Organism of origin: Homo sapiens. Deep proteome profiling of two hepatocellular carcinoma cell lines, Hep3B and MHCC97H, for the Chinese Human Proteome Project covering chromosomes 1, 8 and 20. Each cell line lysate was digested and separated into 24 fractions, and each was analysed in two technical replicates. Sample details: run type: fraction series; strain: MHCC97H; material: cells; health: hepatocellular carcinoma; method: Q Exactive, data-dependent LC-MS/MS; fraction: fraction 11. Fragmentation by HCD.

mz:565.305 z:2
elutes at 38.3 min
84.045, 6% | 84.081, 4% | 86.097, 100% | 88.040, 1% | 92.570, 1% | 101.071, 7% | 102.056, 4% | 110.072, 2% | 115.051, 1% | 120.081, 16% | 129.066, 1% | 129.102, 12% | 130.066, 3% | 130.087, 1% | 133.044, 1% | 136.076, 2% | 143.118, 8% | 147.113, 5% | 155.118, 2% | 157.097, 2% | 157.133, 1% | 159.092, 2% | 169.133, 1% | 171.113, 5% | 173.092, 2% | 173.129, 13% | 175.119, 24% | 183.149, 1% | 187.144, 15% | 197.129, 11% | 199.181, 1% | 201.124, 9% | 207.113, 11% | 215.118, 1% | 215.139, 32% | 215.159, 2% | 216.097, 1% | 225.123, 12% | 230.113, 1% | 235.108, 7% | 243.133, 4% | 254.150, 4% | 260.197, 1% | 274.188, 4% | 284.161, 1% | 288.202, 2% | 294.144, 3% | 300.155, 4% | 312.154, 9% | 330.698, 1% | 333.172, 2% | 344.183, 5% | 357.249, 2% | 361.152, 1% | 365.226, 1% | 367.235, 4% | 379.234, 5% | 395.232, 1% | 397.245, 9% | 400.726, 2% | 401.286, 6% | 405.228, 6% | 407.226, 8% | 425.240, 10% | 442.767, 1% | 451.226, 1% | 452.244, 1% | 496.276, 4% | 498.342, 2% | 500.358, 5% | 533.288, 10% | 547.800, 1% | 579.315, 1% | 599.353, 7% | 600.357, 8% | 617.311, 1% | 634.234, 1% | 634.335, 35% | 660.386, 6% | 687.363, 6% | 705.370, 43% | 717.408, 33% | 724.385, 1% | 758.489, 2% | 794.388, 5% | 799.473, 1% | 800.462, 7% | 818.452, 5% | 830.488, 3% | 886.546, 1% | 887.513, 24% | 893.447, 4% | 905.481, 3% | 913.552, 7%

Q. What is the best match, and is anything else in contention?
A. [-17.0265]-QISLATQMVR, 0.99

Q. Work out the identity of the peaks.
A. 84.045 -> a1; 86.097 -> L/I immonium; 101.071 -> Q immonium; 173.092 -> internal AT; 173.129 -> internal IS-CO; 175.119 -> y1; 197.129 -> a2; 201.124 -> internal IS; 207.113 -> b2-H2O; 225.123 -> b2; 230.113 -> internal TQ; 274.188 -> y2; 284.161 -> a3; 294.144 -> b3-H2O; 312.154 -> b3; 344.183 -> y6-H2O++; 361.152 -> internal TQM; 397.245 -> a4; 400.726 -> y7-H2O++; 405.228 -> y3; 407.226 -> b4-H2O; 425.240 -> b4; 496.276 -> b5; 533.288 -> y4; 579.315 -> b6-H2O; 617.311 -> y5-NH3; 634.335 -> y5; 687.363 -> y6-H2O; 705.370 -> y6; 818.452 -> y7; 905.481 -> y8

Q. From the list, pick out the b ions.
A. b2, b3, b4 and b5.